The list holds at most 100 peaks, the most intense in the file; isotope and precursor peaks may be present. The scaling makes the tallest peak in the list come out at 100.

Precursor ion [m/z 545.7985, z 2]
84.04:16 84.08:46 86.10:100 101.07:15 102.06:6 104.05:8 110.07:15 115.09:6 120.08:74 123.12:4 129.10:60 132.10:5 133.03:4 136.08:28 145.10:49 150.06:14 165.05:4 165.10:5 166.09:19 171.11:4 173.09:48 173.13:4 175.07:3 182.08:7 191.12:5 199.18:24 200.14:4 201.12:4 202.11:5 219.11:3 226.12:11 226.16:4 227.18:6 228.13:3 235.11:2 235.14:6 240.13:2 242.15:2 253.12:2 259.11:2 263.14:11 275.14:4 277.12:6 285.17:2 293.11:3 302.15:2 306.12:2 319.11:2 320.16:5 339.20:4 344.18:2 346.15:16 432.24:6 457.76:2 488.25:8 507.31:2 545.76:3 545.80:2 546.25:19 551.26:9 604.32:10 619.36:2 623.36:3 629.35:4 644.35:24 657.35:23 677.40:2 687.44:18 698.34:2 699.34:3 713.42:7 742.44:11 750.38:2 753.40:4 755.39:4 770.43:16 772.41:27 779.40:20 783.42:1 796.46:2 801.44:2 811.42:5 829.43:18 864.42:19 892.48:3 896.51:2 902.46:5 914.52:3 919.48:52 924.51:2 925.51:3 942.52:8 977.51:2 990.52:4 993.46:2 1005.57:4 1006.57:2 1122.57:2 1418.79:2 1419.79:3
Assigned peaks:
86.10  Imm-L/I
120.08  Imm-F
199.18  a2
864.42  y7
166.09  y1
84.04  Imm-E-H2O
102.06  Imm-E
277.12  y2-H2O
227.18  b2
925.51  b8
977.51  y8
545.80  parent++
750.38  y6
796.46  b7
Proposed peptide: IINERVAEF
Match confidence: high
Modified residues: none | Calculated monoisotopic mass: 1089.5819 Da | Mass error: +0.5 ppm | Share of listed intensity explained: 26% | Backbone bonds with an ion: 5 of 8 | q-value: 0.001 | Protein's organism: Homo sapiens | Precursor neutral mass: 1089.582 Da
Further peaks fit a co-eluting peptide: TAFQRPQLM, 2+, precursor 546.29. Ions: y1 150.06, b2 173.09, y2 263.14, b3 320.16, y4 488.25, b5 604.32, y5 644.35, y6 772.41, b7 829.43, y7 919.48, b8 942.52, y8 990.52

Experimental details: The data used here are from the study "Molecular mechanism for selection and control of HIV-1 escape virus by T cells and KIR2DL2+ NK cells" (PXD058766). Organisms in this study: Homo sapiens and Human immunodeficiency virus 1. Sample details: strain: CD4.221-C*12:02; material: B lymphoblastoid cells; treatment: HIV-1 NL4-3 PolV472A infection; genotype: virus Pol V472A mutant; time: 3 days post infection; extract: HLA class I peptides (W6/32 immunoprecipitation); fraction: even fraction pool. These are peptides measured without any protease digest. MS instrument: Q Exactive HF.